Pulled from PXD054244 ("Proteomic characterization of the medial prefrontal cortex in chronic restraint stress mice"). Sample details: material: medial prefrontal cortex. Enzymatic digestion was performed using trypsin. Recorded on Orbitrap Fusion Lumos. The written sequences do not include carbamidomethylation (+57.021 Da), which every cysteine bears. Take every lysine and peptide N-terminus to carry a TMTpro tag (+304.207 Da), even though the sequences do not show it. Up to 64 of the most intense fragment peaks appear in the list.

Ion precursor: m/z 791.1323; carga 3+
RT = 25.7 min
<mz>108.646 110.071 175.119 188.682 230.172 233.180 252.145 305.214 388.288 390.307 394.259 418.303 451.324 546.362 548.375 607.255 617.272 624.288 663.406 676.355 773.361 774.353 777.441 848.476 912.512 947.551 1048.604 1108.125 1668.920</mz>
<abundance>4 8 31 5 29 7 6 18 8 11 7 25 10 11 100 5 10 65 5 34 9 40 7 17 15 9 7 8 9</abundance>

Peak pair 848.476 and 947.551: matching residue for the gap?
The observed gap, 99.075, agrees with the residue mass of valine (V), 99.068.

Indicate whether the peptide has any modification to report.
Modifications to report: none.

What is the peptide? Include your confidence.
IQTSNVTNKNDPK
ID confidence: 99%

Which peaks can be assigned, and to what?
{"451.32": "y1 +K", "548.38": "y2 +P", "663.41": "y3 +D", "777.44": "y4 +N", "418.30": "b1 +I", "546.36": "b2 +Q", "848.48": "b5 +TSN", "947.55": "b6 +V", "1048.60": "b7 +T", "912.51": "b11++", "390.31": "a1", "305.21": "whole tag"}

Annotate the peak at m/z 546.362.
The annotation at m/z 546.362 is b2, which stands for the first 2 residues (IQ), charge 1+.

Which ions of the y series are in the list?
y1, y2, y3 and y4.

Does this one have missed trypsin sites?
Yes; the enzyme missed 1, after K9.

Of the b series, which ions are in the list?
b1, b2, b5, b6, b7 and b11.